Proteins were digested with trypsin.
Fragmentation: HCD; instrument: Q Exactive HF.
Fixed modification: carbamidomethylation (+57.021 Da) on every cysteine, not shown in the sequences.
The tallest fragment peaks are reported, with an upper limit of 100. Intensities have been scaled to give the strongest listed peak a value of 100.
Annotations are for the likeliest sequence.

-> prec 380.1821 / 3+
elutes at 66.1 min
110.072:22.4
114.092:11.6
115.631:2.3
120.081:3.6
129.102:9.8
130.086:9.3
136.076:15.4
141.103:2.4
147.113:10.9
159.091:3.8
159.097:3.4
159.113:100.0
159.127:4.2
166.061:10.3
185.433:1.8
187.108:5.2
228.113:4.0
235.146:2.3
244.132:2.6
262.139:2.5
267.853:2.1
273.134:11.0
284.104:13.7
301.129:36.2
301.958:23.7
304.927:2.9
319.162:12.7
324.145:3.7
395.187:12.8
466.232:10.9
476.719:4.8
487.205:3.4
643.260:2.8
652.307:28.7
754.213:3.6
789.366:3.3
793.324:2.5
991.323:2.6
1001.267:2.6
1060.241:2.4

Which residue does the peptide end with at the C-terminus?
Lysine, symbol K.

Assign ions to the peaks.
110.072 [imm H]; 120.081 [imm F]; 129.102 [y(1)-H2O]; 130.086 [y(1)-NH3]; 136.076 [imm Y]; 147.113 [y(1)]; 159.091 [imm W]; 159.113 [a(2)]; 187.108 [b(2)]; 244.132 [y(2)-H2O]; 262.139 [y(2)]; 273.134 [int YH-CO]; 301.129 [int YH]; 319.162 [y(3)]; 324.145 [int HW]; 395.187 [y(6)++]; 466.232 [y(4)]; 476.719 [y(7)++]; 487.205 [int YHW]; 652.307 [y(5)]; 789.366 [y(6)]

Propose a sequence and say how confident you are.
- SVYHWFGDK (99%)

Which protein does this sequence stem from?
Uncharacterized protein (A0MDP5), residues 59 to 67; it is shared, with other genes numbering 3.

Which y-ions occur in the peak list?
y1, y2, y3, y4, y5, y6 and y7.

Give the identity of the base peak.
m/z 159.113 corresponds to a(2), i.e. the first 2 residues (SV), charge 1+, minus CO.